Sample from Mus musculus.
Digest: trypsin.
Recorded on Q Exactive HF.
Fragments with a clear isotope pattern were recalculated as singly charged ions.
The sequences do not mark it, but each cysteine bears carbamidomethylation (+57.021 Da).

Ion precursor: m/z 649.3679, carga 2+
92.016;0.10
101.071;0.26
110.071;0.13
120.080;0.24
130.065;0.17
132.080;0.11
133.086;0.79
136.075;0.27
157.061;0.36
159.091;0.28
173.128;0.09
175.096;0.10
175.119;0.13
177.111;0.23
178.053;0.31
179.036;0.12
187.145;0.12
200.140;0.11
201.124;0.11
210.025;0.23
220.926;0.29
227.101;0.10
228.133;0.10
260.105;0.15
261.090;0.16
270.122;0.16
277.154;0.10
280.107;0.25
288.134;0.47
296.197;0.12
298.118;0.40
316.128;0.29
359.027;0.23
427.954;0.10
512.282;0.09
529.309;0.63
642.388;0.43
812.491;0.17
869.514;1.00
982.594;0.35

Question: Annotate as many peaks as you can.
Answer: imm(W) (159.09), internal SI-CO (173.13), y1 (175.12), internal SI (201.12), internal IGG (228.13), a2 (288.13), b2-H2O (298.12), b2 (316.13), y5-NH3 (512.28), y5 (529.31), y6 (642.39), y8 (812.49), y9 (869.51), y10 (982.59)

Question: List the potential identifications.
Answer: {"EWIGGILPSIGR": 0.99}

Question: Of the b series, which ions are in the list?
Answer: b2.